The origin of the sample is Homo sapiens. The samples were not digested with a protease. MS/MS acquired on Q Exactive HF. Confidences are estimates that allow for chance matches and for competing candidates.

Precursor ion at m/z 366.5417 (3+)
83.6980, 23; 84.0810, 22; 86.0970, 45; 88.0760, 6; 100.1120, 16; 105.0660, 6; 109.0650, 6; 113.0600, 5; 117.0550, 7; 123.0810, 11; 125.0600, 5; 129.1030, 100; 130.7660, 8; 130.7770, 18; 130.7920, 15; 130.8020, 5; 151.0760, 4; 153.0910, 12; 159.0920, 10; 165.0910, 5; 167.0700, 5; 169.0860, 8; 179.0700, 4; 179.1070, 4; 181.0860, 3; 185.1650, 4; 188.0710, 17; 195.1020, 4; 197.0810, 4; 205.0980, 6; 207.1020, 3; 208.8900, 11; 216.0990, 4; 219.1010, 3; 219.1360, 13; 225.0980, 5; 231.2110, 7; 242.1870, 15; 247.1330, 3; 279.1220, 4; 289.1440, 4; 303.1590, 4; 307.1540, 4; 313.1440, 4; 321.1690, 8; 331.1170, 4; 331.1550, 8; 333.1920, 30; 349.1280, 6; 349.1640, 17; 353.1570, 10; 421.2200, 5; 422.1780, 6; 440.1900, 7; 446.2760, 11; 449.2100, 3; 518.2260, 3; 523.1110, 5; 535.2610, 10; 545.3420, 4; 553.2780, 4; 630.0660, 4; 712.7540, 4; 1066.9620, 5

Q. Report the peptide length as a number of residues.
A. Residue count: 9.

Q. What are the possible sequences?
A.
1) SQHSLVIKW (99%)

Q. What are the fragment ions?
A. 205.0980 = y1; 333.1920 = y2; 446.2760 = y3; 545.3420 = y4; 216.0990 = b2; 353.1570 = b3; 440.1900 = b4; 553.2780 = b5; 422.1780 = b4-H2O; 535.2610 = b5-H2O; 84.0810 = K-NH3 immonium; 86.0970 = L/I immonium; 159.0920 = W immonium

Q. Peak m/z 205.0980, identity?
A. m/z 205.0980 is due to y1, that is, the last residue (W), charge 1+.